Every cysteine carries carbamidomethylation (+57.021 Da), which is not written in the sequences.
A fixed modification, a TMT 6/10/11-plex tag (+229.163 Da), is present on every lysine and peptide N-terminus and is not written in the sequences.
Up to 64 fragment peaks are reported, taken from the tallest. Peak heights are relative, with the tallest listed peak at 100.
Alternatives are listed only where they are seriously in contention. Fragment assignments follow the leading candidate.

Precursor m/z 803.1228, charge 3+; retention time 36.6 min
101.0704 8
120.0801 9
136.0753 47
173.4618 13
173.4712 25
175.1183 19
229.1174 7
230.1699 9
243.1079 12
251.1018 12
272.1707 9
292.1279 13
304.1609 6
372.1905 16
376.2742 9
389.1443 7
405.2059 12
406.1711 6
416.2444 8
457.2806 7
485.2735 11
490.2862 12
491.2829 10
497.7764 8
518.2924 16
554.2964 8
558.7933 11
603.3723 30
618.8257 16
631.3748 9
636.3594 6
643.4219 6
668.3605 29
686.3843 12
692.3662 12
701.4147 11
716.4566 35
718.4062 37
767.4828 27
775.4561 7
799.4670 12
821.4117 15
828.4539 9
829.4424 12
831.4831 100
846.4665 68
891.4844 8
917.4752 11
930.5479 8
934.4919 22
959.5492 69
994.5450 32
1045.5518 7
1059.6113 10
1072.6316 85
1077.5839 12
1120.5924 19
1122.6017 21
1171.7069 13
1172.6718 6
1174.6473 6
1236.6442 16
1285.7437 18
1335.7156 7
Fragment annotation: 175.1183 y1 +R | 304.1609 y2 +E | 405.2059 y3 +T | 518.2924 y4 +L | 631.3748 y5 +I | 718.4062 y6 +S | 846.4665 y7 +Q | 959.5492 y8 +I | 1072.6316 y9 +L | 1171.7069 y10 +V | 1285.7437 y11 +N | 490.2862 b2 +M[Oxidation]L | 603.3723 b3 +L | 716.4566 b4 +L | 831.4831 b5 +D | 994.5450 b6 +Y | 1122.6017 b7 +Q | 1236.6442 b8 +N | 1335.7156 b9 +V | 828.4539 y7-18 | 829.4424 y7-17 | 767.4828 b5-64 | 930.5479 b6-64 | 229.1174 int. LD | 243.1079 int. QN | 292.1279 int. YQ | 406.1711 int. YQN | 101.0704 imm Q | 136.0753 imm Y | 230.1699 cleaved tag
Ranking:
1. M[Oxidation]LLLDYQNVLIQSILTER 90%
Elemental formula: C105[13C]4H184N25[15N]O32S | Calculated mass: 2406.3395 Da | Intensity explained: 66% | Cleavages seen: 16 of 17 | Protein: Arp2/3 complex 34 kDa subunit (CTHT_0003440, G0RZM0) | Protein positions: 1-18

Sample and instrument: The biological source of the sample is Thermochaetoides thermophila. Conditions of this sample: strain: CGMCC 3.17990; material: mycelium; medium: CCM medium; time: 3 days growth; temperature: 30, 50 and 55 °C mixed in one TMT set; fraction: 10. The proteins underwent trypsin digestion. MS/MS on Q Exactive Plus, fragmentation by HCD.